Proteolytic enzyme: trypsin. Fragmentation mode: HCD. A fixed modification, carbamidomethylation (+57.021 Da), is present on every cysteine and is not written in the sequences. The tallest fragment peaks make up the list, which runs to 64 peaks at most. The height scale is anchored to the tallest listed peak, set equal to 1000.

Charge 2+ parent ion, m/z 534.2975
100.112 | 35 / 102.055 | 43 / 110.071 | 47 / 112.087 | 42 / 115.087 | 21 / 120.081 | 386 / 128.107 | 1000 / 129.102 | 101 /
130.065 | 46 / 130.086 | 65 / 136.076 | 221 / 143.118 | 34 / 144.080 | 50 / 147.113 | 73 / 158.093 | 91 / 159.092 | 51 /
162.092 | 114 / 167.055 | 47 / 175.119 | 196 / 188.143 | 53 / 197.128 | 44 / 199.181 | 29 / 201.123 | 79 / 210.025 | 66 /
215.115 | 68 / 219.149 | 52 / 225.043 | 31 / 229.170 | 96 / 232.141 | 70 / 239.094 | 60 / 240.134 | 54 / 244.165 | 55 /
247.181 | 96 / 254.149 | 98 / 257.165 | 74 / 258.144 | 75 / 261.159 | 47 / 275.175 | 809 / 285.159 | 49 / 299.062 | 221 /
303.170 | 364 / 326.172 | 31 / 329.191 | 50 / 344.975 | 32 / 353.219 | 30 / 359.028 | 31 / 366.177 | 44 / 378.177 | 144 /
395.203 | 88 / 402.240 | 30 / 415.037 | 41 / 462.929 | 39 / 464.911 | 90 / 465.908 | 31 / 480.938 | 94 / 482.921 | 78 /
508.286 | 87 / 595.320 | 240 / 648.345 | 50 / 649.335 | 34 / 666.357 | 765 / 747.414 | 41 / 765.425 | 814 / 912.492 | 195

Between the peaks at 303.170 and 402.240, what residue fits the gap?
The spacing comes out at 99.070. That corresponds to valine (V), residue mass 99.068.

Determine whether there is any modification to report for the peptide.
Yes. What should be reported: acetylation on the N-terminus.

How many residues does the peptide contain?
9 residues in total.

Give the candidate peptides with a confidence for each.
1. [Acetyl]-IFVASLYGR, very high, 99%

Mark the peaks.
112.087: immonium R-NH3, 120.081: immonium F, 128.107: a1, 136.076: immonium Y, 158.093: y1-NH3, 175.119: y1, 201.123: internal SL, 215.115: y2-NH3, 232.141: y2, 240.134: internal VAS-H2O, 258.144: internal VAS, 275.175: a2, 285.159: b2-H2O, 303.170: b2, 378.177: y3-NH3, 395.203: y3, 402.240: b3, 508.286: y4, 595.320: y5, 648.345: y6-H2O, 649.335: y6-NH3, 666.357: y6, 747.414: y7-H2O, 765.425: y7, 912.492: y8

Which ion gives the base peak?
The identity of the m/z 128.107 peak is a1: the first residue (I), charge 1+, minus CO.